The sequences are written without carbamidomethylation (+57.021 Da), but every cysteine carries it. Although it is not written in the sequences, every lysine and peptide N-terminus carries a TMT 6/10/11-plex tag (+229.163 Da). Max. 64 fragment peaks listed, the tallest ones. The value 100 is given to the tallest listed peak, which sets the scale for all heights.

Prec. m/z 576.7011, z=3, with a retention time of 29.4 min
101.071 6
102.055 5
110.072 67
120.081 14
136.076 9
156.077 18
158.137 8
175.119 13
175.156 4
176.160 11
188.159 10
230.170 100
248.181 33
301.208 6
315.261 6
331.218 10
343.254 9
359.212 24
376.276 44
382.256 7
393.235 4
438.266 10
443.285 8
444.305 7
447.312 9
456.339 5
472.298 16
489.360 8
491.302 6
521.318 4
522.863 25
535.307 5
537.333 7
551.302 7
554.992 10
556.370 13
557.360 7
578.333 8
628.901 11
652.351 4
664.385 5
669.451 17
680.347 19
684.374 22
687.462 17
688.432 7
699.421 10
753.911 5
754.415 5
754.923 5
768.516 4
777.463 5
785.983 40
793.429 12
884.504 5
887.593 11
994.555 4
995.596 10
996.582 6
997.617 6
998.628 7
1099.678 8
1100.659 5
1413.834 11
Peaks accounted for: 376.276 is y1 +K | 489.360 is y2 +I | 687.462 is y4 +PT | 522.863 is y5^2+ +K | 628.901 is y7^2+ +PD | 359.212 is b1 +E | 472.298 is b2 +L | 684.374 is b4 +PD | 521.318 is b5^2+ +K | 669.451 is y4-H2O | 331.218 is a1 | 444.305 is a2 | 556.370 is int(KPT) | 102.055 is imm(E) | 230.170 is cleaved tag
Proposed peptide: ELPDKPTIK, probability 0.99
Calculated mass: 1727.0802 Da; Precursor mass error: +0.8 ppm; Intensity explained: 39%; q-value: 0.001; Source protein: Myosin-binding protein C, fast-type (MYBPC2, Q14324); Location: 79-87; Species: Homo sapiens; Precursor neutral mass: 1727.081 Da

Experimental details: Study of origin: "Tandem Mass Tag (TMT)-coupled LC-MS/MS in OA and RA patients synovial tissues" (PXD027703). Organism(s): Homo sapiens. Sample details: run type: fraction series; material: synovial tissue; mixed groups: rheumatoid arthritis pools and osteoarthritis pools; extract: high pH reversed-phase peptide fraction. The protease here was trypsin. Spectra were acquired by HCD fragmentation; the instrument was Q Exactive.